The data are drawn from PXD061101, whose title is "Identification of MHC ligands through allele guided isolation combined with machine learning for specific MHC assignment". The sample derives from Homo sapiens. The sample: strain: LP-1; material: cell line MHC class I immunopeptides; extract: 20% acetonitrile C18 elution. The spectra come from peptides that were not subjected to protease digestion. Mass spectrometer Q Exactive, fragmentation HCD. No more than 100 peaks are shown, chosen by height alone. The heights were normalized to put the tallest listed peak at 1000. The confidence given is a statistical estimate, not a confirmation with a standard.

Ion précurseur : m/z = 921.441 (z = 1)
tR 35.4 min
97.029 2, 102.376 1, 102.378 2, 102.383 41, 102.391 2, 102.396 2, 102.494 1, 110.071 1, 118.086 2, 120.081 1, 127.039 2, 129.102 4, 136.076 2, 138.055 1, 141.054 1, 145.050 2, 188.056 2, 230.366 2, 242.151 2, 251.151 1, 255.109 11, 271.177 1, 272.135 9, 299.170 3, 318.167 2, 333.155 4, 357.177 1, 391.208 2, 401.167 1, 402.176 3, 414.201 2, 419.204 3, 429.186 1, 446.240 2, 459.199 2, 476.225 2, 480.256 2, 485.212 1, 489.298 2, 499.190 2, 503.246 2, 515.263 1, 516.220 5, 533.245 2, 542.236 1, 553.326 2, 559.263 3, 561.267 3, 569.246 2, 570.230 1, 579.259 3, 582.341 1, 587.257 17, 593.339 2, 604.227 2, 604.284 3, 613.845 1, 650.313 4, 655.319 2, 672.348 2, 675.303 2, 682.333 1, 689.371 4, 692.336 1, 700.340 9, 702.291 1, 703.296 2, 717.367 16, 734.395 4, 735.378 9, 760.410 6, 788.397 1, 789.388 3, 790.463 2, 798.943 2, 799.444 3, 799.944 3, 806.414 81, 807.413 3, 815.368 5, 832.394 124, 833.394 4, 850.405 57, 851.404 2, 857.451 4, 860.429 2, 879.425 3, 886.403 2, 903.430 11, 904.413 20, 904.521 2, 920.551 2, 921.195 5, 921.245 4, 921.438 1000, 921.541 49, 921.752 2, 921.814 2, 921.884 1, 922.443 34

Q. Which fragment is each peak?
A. 120.081 is immonium F, 242.151 is internal-GAL, 272.135 is b2, 299.170 is internal-GGAL, 318.167 is y3, 333.155 is internal-FGGA, 357.177 is internal-GALD, 391.208 is a3, 419.204 is b3, 459.199 is b4-NH3, 476.225 is b4, 503.246 is y6, 516.220 is b5-NH3, 533.245 is b5, 587.257 is b6-NH3, 604.284 is b6, 650.313 is y7, 689.371 is a7, 700.340 is b7-NH3, 717.367 is b7, 788.397 is y8-H2O, 789.388 is y8-NH3, 806.414 is y8, 807.413 is y8 isotope, 815.368 is b8-NH3, 832.394 is b8, 833.394 is b8 isotope, 903.430 is precursor-H2O, 904.413 is precursor-NH3, 921.438 is precursor

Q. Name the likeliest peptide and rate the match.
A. DRFGGALDA
Reliability: 0.99